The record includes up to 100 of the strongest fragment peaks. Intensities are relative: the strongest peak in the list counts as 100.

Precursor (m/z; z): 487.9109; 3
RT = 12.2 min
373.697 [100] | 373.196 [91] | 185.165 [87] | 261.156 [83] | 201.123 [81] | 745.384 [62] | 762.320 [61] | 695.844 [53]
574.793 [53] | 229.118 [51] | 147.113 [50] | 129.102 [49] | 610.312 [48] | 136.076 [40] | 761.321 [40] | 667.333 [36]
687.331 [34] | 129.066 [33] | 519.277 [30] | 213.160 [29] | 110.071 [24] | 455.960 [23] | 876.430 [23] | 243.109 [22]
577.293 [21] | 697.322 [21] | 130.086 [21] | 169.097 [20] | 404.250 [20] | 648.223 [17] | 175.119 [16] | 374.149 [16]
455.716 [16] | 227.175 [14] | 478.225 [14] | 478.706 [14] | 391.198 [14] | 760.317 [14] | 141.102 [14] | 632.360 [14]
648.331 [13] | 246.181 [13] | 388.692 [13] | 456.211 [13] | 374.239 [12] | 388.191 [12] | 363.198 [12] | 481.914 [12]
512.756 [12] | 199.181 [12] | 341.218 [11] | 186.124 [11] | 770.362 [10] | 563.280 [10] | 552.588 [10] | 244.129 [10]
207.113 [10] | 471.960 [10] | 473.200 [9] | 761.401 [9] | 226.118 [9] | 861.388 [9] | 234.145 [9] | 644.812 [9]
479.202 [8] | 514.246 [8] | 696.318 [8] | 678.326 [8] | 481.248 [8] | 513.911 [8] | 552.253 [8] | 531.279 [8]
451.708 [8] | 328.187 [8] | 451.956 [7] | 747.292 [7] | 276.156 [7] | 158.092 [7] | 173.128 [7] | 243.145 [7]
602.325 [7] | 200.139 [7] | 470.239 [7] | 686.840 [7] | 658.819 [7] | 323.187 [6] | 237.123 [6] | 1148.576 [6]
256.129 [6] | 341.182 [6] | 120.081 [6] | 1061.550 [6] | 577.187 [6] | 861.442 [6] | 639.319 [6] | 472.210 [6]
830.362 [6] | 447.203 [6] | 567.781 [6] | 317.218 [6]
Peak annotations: 129.066 is b2; 129.102 is y1-H2O; 130.086 is y1-NH3; 147.113 is y1; 243.109 is b3; 246.181 is y2; 317.218 is y3; 404.250 is y4; 519.277 is y5; 531.279 is y9 2+; 574.793 is y10 2+; 610.312 is y11 2+; 632.360 is y6; 658.819 is y12-NH3 2+; 667.333 is y12 2+; 686.840 is y13-H2O 2+; 687.331 is y13-NH3 2+; 695.844 is y13 2+; 761.401 is y7; 830.362 is b8; 876.430 is y8; 1061.550 is y9; 1148.576 is y10
Shortlist:
  AGNASK(+57.02)DEIDSAVK	high
Bonds covered: 13 of 13 | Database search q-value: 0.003 | Protein: Tryptophan--tRNA ligase, cytoplasmic (WARS1, P23381) | Protein's organism: Homo sapiens | Neutral mass: 1460.711 Da | Order taken from the database: none

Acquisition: Derived from Homo sapiens. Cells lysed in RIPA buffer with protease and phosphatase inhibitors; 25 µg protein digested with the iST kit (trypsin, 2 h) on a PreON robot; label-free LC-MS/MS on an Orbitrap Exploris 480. Experimental condition: material: PBMC-derived macrophages; treatment: IFN-gamma; dose: 10 ng/mL; time: 48 h; medium: RPMI-1640 with 5% human serum and M-CSF. Digestion of the proteins employed trypsin. The fragmentation method was HCD, and the measurements were made on Orbitrap Exploris 480.